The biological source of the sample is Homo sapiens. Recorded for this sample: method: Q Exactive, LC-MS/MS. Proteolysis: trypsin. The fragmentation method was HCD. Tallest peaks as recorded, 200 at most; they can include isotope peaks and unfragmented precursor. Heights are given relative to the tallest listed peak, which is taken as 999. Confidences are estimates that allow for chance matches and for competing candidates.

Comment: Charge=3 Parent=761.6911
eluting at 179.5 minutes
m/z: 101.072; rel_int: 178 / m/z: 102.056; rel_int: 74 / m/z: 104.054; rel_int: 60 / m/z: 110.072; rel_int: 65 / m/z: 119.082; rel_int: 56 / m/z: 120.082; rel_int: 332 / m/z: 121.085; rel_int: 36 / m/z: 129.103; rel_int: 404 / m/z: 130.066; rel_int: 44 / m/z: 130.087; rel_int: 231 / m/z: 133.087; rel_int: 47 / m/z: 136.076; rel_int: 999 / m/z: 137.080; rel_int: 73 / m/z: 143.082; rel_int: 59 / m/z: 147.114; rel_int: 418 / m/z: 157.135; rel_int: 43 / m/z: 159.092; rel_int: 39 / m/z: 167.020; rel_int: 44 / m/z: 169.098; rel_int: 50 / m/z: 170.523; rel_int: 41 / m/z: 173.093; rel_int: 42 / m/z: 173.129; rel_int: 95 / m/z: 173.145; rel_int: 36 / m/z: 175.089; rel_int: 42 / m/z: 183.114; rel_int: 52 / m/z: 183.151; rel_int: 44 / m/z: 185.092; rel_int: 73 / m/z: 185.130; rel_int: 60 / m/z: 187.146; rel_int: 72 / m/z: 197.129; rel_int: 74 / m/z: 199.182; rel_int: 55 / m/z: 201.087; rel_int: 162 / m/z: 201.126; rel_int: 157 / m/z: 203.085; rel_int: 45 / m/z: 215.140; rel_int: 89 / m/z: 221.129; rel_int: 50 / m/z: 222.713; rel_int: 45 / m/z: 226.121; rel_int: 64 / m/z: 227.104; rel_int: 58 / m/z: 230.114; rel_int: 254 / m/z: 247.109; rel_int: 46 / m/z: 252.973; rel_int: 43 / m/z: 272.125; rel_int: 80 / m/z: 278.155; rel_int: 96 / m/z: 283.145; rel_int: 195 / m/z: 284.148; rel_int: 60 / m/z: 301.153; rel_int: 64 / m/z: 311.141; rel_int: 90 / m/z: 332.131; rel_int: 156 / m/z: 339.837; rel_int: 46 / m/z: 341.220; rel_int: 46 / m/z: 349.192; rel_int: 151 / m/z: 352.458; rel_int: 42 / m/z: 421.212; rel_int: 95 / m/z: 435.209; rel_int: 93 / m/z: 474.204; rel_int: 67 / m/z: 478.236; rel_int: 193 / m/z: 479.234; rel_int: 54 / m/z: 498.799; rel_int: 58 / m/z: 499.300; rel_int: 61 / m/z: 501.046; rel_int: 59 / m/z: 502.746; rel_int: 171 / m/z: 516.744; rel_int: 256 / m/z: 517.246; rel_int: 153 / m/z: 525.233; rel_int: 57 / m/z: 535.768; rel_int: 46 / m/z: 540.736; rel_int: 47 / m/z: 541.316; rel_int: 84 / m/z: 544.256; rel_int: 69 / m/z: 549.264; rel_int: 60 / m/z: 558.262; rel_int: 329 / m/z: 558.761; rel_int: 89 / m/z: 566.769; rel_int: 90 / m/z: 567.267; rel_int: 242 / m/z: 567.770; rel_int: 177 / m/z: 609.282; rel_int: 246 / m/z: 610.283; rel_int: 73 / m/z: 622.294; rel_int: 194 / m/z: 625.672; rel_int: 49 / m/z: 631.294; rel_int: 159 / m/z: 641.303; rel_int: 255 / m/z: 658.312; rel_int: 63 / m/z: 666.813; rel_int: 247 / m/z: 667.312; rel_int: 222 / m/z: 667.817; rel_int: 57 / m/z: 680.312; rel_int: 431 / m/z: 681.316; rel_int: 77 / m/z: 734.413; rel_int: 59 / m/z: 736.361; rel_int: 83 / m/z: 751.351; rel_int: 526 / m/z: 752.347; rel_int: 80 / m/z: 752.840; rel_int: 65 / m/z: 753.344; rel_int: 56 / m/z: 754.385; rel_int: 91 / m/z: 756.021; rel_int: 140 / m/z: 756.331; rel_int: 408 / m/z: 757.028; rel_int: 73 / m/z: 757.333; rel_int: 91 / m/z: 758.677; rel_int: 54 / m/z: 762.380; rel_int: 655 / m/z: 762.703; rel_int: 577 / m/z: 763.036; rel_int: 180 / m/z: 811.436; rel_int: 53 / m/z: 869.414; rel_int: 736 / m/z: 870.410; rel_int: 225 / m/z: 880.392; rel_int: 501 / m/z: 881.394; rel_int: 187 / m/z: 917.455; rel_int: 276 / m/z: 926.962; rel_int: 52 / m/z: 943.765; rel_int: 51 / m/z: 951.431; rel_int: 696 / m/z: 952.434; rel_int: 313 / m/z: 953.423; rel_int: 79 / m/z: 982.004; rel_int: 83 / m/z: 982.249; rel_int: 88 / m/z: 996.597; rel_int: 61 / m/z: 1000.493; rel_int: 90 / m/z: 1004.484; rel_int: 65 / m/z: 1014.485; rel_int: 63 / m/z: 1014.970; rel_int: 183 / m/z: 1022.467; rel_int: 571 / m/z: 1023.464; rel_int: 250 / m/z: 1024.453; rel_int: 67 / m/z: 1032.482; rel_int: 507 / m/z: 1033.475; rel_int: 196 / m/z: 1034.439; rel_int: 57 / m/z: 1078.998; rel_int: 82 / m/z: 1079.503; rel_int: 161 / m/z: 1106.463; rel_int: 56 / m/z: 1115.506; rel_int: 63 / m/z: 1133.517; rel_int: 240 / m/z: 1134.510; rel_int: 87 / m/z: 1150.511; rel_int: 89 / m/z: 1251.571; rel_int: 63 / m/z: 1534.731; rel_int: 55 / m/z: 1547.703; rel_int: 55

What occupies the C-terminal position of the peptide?
K, lysine.

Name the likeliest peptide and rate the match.
1) DPQRSGDLYTQAAEAAMEAMK - 99%

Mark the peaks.
101.072 -> Q immonium | 102.056 -> E immonium | 104.054 -> M immonium | 129.103 -> y1-H2O | 130.087 -> y1-NH3 | 136.076 -> Y immonium | 137.080 -> Y immonium 13C | 143.082 -> internal AA | 147.114 -> y1 | 173.093 -> internal AE-CO | 175.089 -> internal AM-CO | 185.092 -> a2 | 201.087 -> internal AE | 203.085 -> internal AM | 226.121 -> internal PQ | 230.114 -> internal TQ | 272.125 -> internal AAE | 278.155 -> y2 | 301.153 -> internal TQA | 332.131 -> internal AME | 349.192 -> y3 | 435.209 -> b8++ | 478.236 -> y4 | 516.744 -> b9++ | 517.246 -> b9++ 13C | 558.262 -> b10-H2O++ | 558.761 -> b10-H2O++ 13C | 566.769 -> y11-H2O++ | 567.267 -> b10++ | 567.770 -> b10++ 13C | 609.282 -> y5 | 610.283 -> y5 13C | 622.294 -> b11-H2O++ | 631.294 -> b11++ | 641.303 -> b6 | 658.312 -> b12-NH3++ | 666.813 -> b12++ | 667.312 -> b12++ 13C | 667.817 -> b12++ 13C2 | 680.312 -> y6 | 681.316 -> y6 13C | 751.351 -> y7 | 756.021 -> parent-NH3+++ | 756.331 -> b7 | 757.333 -> b7 13C | 869.414 -> b8 | 870.410 -> b8 13C | 880.392 -> y8 | 881.394 -> y8 13C | 951.431 -> y9 | 952.434 -> y9 13C | 1004.484 -> a9 | 1022.467 -> y10 | 1023.464 -> y10 13C | 1032.482 -> b9 | 1115.506 -> b10-H2O | 1133.517 -> b10 | 1134.510 -> b10 13C | 1150.511 -> y11 | 1251.571 -> y12